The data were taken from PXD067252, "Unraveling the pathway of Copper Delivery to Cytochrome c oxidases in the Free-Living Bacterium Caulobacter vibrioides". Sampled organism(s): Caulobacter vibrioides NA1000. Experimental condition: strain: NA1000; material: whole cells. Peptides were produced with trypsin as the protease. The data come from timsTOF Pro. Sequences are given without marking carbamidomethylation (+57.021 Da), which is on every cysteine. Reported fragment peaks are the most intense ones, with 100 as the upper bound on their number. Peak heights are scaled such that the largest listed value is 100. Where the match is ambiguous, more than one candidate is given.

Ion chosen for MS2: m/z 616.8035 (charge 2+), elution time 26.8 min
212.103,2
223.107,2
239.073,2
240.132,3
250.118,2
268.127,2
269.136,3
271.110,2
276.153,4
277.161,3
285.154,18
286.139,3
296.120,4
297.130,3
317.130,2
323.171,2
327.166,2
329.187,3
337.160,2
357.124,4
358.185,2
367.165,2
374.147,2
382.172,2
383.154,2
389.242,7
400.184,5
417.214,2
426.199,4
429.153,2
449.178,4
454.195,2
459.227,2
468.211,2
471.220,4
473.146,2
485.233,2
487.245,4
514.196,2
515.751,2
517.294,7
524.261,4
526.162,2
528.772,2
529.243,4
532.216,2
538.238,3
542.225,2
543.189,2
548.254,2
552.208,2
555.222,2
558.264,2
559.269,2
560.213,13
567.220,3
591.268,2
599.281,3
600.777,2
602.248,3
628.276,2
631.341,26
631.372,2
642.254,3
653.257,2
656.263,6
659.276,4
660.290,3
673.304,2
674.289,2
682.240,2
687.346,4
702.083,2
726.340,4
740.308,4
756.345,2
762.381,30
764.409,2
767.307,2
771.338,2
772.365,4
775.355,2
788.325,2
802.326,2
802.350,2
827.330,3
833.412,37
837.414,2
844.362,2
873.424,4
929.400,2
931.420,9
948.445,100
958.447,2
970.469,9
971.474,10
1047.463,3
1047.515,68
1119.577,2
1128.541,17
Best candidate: NAVDAMNQIEK, high
Modifications: none; Chemical formula: C50H85N15O19S; Calculated mass: 1231.5867 Da; Precursor error: +4.7 ppm; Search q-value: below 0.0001; Protein match: Methyl-accepting chemotaxis protein (CCNA_00348, A0A0H3C535); Protein's organism: Caulobacter vibrioides; Measured neutral mass: 1231.592 Da
Interpreted peaks: b3-NH3+ at 268.127, y2+ at 276.153, b3+ at 285.154, int. AVD at 286.139, int. AMN at 317.130, int. MNQ at 374.147, b4-H2O+ at 382.172, b4-NH3+ at 383.154, y3+ at 389.242, b4+ at 400.184, y7++ at 417.214, b5-NH3+ at 454.195, b5+ at 471.220, int. NQIE at 485.233, y9-NH3++ at 515.751, y4+ at 517.294, y9++ at 524.261, y5+ at 631.341, y6+ at 762.381, b8-NH3+ at 827.330, y7+ at 833.412, b8+ at 844.362, y8-NH3+ at 931.420, y8+ at 948.445, y9+ at 1047.515